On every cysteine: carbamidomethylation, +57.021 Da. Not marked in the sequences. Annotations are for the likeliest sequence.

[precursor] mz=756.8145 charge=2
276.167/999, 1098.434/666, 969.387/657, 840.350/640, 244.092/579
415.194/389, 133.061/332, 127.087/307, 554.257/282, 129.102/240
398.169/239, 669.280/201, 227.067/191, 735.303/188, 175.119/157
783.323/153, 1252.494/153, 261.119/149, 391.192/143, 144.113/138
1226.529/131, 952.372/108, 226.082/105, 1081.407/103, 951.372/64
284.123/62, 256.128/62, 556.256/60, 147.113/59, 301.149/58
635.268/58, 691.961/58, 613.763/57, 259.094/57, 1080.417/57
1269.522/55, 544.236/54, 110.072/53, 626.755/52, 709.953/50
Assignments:
175.12  y1 +R
276.17  y2 +T
391.19  y3 +D
554.26  y4 +Y
669.28  y5 +D
783.32  y6 +N
840.35  y7 +G
969.39  y8 +E
1098.43  y9 +E
1226.53  y10 +K
613.76  y10 2+
415.19  b3 +(carb)-DQK
544.24  b4 +E
951.37  y8-H2O
952.37  y8-NH3
1080.42  y9-H2O
1081.41  y9-NH3
398.17  b3-NH3
259.09  int. EE
Likeliest peptide: (carb)-DQKEEGNDYDTR
Conf.: 0.65
Close rivals: DQK(carb)EEGNDYDTR 0.30
These differ only in where the modification sits.
Source protein: YTH domain-containing protein 1 (YTHDC1, Q96MU7)
Species: Homo sapiens
Measured neutral mass: 1511.614 Da

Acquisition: Origin (species): Homo sapiens. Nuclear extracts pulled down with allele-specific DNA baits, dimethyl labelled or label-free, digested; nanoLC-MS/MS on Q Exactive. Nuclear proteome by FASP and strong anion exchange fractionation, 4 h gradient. The sample: strain: LoVo. Protease for the digest: trypsin. Fragmentation type: HCD.